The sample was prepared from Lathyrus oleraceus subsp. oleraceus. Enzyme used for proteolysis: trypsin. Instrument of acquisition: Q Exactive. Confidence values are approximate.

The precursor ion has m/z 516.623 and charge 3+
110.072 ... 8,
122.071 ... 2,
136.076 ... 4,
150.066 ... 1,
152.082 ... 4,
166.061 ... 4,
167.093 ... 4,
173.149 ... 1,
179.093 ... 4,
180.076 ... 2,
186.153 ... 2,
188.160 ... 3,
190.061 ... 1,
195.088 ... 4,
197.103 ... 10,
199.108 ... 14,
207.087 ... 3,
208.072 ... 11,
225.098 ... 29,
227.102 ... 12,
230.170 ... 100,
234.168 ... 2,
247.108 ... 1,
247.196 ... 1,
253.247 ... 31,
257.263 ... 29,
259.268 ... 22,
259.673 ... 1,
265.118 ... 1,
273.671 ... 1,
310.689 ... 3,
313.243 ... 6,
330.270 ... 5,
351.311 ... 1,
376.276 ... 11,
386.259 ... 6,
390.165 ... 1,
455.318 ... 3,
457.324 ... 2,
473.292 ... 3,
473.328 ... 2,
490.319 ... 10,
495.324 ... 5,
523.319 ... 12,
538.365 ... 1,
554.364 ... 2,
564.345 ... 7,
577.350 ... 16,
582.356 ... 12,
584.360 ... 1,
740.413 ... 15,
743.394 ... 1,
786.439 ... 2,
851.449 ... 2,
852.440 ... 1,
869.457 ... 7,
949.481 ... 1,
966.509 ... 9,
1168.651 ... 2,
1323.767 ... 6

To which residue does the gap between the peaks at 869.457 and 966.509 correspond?
The gap comes to 97.052. The residue that fits is proline (P), residue mass 97.053.

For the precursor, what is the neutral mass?
1546.847 Da, i.e. (m/z − 1.00728) × 3.

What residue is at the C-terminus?
Lysine (K)

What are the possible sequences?
SHK[TMT6plex]PEYSNK[TMT6plex]
Estimated probability: 99%

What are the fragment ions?
110.072 (immonium H); 136.076 (immonium Y); 197.103 (a(2)); 207.087 (b(2)-H2O); 225.098 (b(2)); 230.170 (intact tag); 376.276 (y(1)); 390.165 (internal-PEY); 473.292 (y(2)-NH3); 490.319 (y(2)); 554.364 (a(3)); 564.345 (b(3)-H2O); 577.350 (y(3)); 582.356 (b(3)); 584.360 (internal-K[TMT6plex]PE); 740.413 (y(4)); 851.449 (y(5)-H2O); 869.457 (y(5)); 949.481 (y(6)-NH3); 966.509 (y(6)); 1323.767 (y(7))

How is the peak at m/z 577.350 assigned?
It is y(3) at m/z 577.350: the last 3 residues (SNK), charge 1+.